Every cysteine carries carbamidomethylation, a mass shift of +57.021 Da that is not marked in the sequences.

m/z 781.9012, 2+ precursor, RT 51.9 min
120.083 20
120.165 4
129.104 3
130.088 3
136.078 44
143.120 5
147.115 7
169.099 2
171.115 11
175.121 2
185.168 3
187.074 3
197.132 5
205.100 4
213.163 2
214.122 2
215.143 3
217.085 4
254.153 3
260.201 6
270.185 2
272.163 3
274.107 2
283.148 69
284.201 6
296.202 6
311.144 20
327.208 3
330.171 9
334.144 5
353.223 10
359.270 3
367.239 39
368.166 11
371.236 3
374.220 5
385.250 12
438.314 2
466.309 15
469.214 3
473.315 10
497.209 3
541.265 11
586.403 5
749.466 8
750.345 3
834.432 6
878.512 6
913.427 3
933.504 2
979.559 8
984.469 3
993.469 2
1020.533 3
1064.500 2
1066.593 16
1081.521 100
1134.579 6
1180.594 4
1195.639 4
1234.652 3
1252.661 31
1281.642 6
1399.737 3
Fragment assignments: 147.115 y1; 260.201 y2; 359.270 y3; 473.315 y4; 586.403 y5; 749.466 y6; 878.512 y7; 979.559 y8; 1066.593 y9; 1195.639 y10; 1252.661 y11; 1399.737 y12; 311.144 b2; 368.166 b3; 497.209 b4; 129.104 y1-H2O; 130.088 y1-NH3; 1234.652 y11-H2O; 283.148 a2; 469.214 a4; 185.168 int(VI-CO); 187.074 int(GE); 205.100 int(FG); 213.163 int(VI); 214.122 int(NV); 217.085 int(ES); 274.107 int(GES); 327.208 int(INV); 334.144 int(FGE); 120.083 imm(F); 136.078 imm(Y)
Best candidate: YFGESTEYINVIK
Conf.: 0.99
Modified residues: none
Chemical formula: C73H107N15O23
Calculated monoisotopic mass: 1561.7664 Da
Bonds covered: 12 of 12
Measured neutral mass: 1561.788 Da
Residues whose order the peaks leave open: none

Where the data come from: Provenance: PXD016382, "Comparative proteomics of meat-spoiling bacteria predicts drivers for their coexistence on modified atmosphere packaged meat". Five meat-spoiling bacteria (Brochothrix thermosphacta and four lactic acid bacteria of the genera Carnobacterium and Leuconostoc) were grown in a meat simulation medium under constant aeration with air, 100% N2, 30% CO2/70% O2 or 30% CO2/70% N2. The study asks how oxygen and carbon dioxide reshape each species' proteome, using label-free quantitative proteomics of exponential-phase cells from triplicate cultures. The sample: material: bacterial cells; medium: meat simulation medium; time: exponential growth phase. The enzyme used for digestion was trypsin. Fragmentation: HCD; instrument: Q Exactive HF-X.